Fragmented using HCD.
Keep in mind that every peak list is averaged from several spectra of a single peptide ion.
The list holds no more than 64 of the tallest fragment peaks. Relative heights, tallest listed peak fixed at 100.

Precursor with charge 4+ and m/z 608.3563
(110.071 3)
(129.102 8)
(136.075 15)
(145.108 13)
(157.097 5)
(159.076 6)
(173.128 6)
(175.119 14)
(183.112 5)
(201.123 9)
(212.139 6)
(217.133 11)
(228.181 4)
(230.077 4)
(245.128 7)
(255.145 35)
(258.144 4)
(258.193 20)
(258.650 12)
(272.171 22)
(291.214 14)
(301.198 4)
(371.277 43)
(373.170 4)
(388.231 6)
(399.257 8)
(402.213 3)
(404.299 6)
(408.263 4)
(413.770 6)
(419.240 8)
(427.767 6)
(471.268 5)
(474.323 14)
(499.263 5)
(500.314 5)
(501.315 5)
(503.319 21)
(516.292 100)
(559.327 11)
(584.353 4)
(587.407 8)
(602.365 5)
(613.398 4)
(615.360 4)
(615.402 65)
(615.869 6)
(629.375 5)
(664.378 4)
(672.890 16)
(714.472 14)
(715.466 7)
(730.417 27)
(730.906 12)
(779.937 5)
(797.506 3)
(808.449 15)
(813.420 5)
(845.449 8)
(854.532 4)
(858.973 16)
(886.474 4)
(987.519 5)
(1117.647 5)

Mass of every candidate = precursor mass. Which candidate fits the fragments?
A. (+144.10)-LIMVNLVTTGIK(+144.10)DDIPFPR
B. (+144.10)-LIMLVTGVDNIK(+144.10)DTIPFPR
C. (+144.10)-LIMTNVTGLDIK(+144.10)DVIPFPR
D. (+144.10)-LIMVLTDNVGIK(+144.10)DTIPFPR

B. Matched b and y ions by option: 8 for A, 19 for B, 8 for C and 16 for D.

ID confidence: very high, 99%
Fragment annotation:
129.102  int GV-28
145.108  cleaved tag
157.097  int GV
159.076  int TG
173.128  int VT-28
175.119  y1
183.112  int VT-18
201.123  int VT
217.133  int IM-28
230.077  int DN
245.128  int IM
255.145  y2-17
258.144  int VTG
258.193  b1
258.650  y4^2
272.171  y2
371.277  b2
373.170  int TGVD
388.231  int K(+144.10)D
402.213  y3-17
419.240  y3
474.323  a3
499.263  y4-17
501.315  int IK(+144.10)D
516.292  y4
559.327  y8^2
587.407  a4
602.365  int IK(+144.10)DT
615.360  int DNIK(+144.10)
615.402  b4
615.869  y9^2
629.375  y5
664.378  y10-17^2
672.890  y10^2
714.472  b5
715.466  b5 M+1
730.417  y6
779.937  y12^2
797.506  b6-18
808.449  y13^2
845.449  y7
854.532  b7-18
858.973  y14^2
1117.647  y8